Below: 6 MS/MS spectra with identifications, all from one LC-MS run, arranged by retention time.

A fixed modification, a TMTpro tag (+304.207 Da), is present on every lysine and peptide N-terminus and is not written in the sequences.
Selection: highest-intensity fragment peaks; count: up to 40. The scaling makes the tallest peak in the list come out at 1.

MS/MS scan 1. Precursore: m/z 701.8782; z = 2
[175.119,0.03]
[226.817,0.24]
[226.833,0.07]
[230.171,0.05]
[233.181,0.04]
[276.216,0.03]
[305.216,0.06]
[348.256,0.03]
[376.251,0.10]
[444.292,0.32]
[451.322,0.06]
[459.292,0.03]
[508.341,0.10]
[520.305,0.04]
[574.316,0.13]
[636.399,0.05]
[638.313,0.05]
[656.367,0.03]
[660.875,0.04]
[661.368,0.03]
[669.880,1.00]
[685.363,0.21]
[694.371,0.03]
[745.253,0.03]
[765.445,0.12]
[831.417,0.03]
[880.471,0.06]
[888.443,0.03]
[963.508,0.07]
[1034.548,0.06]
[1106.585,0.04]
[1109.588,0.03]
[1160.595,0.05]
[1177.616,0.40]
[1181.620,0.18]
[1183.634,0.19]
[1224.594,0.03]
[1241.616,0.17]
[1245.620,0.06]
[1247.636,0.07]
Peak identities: 451.32 y1 | 508.34 y2 | 636.40 y3 | 765.45 y4 | 880.47 y5 | 376.25 b1 | 638.31 b3 | 963.51 y6-64 | 459.29 b2-64 | 574.32 b3-64 | 831.42 b5-64 | 888.44 b6-64 | 348.26 a1 | 669.88 precursor-64^2 | 305.22 cleaved tag
Plausible peptides:
  AM[Oxidation]DEQGK: 90%

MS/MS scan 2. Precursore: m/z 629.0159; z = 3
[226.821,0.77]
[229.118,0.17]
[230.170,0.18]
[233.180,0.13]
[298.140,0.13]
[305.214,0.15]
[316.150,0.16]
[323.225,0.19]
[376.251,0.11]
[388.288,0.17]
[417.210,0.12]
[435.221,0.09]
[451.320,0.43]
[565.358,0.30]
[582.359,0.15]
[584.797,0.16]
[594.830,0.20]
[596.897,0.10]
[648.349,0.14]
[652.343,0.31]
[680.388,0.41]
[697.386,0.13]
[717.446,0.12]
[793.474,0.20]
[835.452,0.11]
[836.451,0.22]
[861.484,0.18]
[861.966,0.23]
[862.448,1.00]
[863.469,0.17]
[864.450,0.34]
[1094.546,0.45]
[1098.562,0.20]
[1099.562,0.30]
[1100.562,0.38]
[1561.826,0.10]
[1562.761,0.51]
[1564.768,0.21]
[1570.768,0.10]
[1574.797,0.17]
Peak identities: 451.32 y1 | 582.36 y2 | 697.39 y3 | 584.80 y7^2 | 376.25 b1 | 717.45 b4 | 594.83 b8^2 | 652.34 b9^2 | 305.21 cleaved tag
Plausible peptides:
  AVLEERADDMK: 99%

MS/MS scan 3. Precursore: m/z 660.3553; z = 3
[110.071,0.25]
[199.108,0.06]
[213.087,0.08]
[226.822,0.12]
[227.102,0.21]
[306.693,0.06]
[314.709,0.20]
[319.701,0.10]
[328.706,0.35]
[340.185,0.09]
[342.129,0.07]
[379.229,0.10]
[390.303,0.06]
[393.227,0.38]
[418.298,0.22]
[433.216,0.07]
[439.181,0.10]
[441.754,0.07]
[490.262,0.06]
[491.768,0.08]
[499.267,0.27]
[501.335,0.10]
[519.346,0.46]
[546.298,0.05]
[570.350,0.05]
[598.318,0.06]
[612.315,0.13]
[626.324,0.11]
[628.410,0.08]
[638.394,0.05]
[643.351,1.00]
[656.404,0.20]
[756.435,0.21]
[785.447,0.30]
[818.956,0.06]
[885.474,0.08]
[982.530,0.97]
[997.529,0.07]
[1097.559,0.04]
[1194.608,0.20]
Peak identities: 433.22 y4 | 546.30 y5 | 643.35 y6 | 756.44 y7 | 885.47 y8 | 982.53 y9 | 491.77 y9^2 | 1097.56 y10 | 1194.61 y11 | 418.30 b1 | 519.35 b2 | 656.40 b3 | 328.71 b3^2 | 785.45 b4 | 393.23 b4^2 | 441.75 b5^2 | 997.53 b6 | 499.27 b6^2 | 612.32 b8^2 | 626.32 y6-17 | 501.34 b2-18 | 638.39 b3-18 | 319.70 b3-18^2 | 490.26 b6-18^2 | 390.30 a1 | 628.41 a3 | 199.11 EP-28 internal | 213.09 PD internal | 227.10 EP internal | 340.19 PEI internal | 342.13 EPD internal | 439.18 EPDP internal | 110.07 H immonium
Plausible peptides:
  ITHEPDPEIPLGSNR: 99%

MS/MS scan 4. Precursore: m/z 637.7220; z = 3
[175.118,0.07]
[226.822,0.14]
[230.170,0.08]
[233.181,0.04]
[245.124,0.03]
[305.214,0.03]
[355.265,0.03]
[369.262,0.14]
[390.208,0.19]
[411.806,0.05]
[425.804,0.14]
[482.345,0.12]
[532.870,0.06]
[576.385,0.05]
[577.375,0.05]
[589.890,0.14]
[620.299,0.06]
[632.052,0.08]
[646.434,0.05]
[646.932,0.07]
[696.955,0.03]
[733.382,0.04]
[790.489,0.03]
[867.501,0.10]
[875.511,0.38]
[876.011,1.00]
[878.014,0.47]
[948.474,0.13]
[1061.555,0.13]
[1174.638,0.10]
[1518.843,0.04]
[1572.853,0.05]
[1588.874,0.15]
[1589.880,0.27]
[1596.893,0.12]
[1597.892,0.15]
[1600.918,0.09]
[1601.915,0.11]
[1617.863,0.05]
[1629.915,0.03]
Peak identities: 175.12 y1 | 390.21 y4 | 620.30 y6 | 733.38 y7 | 948.47 y9 | 1061.56 y10 | 1174.64 y11 | 369.26 b1^2 | 425.80 b2^2 | 482.35 b3^2 | 532.87 b4^2 | 589.89 b5^2 | 646.43 b6^2 | 696.96 b7^2 | 245.12 y2-17 | 305.21 cleaved tag | 646.93 b6^2 iso1
Plausible peptides:
  KIITNLTEGASR: 99%

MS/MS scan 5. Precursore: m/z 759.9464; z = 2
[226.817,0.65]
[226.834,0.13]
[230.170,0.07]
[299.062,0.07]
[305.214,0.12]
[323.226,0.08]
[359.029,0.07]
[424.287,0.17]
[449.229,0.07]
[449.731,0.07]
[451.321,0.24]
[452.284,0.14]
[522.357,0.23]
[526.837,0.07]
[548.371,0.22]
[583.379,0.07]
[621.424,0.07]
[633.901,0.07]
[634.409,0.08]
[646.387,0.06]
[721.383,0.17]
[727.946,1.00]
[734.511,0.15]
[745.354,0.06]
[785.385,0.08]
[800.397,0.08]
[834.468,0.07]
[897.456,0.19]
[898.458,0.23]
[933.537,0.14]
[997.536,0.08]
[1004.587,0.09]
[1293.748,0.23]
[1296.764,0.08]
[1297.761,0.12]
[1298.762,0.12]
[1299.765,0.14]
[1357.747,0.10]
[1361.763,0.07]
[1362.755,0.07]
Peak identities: 451.32 y1 | 522.36 y2 | 621.42 y3 | 734.51 y4 | 452.28 b1 | 785.39 b4 | 997.54 b6 | 721.38 b4-64 | 834.47 b5-64 | 933.54 b6-64 | 424.29 a1 | 727.95 precursor-64^2 | 305.21 cleaved tag
Plausible peptides:
  FM[Oxidation]ADLVAK: 99%

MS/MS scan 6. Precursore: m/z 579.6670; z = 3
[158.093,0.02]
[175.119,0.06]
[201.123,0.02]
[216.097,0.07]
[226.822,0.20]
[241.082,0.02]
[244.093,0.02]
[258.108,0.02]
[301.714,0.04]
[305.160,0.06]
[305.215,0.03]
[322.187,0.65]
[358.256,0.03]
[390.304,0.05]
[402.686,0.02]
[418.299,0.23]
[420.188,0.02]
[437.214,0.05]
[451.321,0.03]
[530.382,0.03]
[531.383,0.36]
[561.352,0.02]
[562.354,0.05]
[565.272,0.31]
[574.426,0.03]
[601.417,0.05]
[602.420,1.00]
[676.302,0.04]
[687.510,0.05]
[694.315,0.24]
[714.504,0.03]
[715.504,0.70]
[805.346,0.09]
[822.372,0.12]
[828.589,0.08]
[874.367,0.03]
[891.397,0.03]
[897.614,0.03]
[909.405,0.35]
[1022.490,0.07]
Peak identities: 175.12 y1 | 322.19 y2 | 437.21 y3 | 565.27 y5 | 694.32 y6 | 822.37 y7 | 909.41 y8 | 1022.49 y9 | 418.30 b1 | 531.38 b2 | 602.42 b3 | 715.50 b4 | 828.59 b5 | 158.09 y1-17 | 305.16 y2-17 | 420.19 y3-17 | 676.30 y6-18 | 805.35 y7-17 | 402.69 y7-18^2 | 891.40 y8-18 | 897.61 b6-18 | 390.30 a1 | 574.43 a3 | 687.51 a4 | 201.12 LS internal | 216.10 SQ internal | 244.09 GAD internal | 258.11 QE internal | 305.22 cleaved tag
Plausible peptides:
  LIALLSQEGADFR: 99%

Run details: The enzyme used for digestion was trypsin. Instrument used: Orbitrap Fusion Lumos.